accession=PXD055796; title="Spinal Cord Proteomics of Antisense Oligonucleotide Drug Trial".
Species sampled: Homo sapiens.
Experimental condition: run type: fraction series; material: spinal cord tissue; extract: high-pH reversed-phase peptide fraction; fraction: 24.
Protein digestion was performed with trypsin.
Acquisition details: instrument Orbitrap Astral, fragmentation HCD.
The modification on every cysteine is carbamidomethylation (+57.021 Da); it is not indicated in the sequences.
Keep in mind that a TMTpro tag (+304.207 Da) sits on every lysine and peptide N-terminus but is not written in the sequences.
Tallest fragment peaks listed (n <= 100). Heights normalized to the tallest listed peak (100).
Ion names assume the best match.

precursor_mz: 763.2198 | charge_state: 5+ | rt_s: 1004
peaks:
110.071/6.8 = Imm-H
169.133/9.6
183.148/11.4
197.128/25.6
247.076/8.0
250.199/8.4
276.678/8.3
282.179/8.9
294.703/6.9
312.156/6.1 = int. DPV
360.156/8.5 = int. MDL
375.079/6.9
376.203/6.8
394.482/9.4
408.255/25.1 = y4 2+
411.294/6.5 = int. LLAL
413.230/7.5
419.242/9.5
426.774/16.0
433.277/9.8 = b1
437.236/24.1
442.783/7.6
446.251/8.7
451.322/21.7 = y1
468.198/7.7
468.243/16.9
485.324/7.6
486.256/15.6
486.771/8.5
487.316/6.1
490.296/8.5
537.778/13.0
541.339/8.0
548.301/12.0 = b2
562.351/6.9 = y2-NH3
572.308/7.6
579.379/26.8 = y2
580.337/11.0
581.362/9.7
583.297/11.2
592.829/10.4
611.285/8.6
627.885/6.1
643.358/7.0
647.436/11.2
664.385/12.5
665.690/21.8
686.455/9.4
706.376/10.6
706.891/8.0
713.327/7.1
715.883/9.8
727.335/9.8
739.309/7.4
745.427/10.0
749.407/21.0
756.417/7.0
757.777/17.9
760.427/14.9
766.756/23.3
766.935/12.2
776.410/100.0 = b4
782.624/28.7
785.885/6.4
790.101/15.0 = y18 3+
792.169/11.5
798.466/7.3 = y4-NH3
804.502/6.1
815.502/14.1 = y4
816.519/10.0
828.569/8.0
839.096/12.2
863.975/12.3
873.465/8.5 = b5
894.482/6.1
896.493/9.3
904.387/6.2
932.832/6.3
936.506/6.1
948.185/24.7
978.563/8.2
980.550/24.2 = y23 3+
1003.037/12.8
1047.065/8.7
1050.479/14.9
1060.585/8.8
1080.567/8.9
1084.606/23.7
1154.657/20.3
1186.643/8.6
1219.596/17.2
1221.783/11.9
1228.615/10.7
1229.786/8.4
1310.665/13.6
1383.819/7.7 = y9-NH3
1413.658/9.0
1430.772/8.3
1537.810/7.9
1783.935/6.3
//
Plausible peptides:
1. QDLDPVMDLLALYQGHLANFPDIIHVQK (good, 90%)
Molecular formula: C162[13C]14H277N39[15N]4O48S
Calculated mass: 3811.0628 Da
Precursor error: -0.0 ppm
Matched intensity: 25%
Bonds covered: 8 of 27
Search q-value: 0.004
From protein: Sorting nexin-18 (SNX18, Q96RF0)
Residues: 513-540
Taxon: Homo sapiens
Measured neutral mass: 3811.063 Da
Residues whose order the peaks leave open: L3-D4, V6-L10, A11-I24, H25-V26